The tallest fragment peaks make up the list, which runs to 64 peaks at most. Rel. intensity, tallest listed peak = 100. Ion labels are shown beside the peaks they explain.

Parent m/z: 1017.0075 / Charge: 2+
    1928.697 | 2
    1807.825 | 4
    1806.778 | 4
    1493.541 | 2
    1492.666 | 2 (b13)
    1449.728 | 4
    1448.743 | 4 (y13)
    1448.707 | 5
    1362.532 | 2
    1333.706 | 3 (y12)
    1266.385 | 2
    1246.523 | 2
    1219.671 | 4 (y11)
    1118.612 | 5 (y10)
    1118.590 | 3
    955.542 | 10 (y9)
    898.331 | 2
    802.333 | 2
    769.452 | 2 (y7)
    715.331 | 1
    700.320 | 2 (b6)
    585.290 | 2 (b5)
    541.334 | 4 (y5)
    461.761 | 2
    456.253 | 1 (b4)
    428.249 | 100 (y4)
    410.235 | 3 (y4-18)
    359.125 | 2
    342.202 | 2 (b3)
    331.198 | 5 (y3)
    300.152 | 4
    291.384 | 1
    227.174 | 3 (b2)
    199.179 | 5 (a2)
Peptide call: IIDNEDNTYSVEVIPPSK (confident)
Mods: none
Calculated monoisotopic mass: 2032.0001 Da
Error: +0.2 ppm
Share of listed intensity explained: 78%
Stretches of unproven order: S10-V11, E12-V13, P16-K18

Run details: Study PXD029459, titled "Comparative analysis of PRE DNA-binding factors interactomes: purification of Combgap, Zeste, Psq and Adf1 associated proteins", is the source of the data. Sampled organism(s): Drosophila melanogaster. Sample details: strain: S2 cells; material: nuclear extract; extract: immunoprecipitation eluate. Digestion protease: trypsin. Mass spectrometer: Orbitrap Fusion Lumos.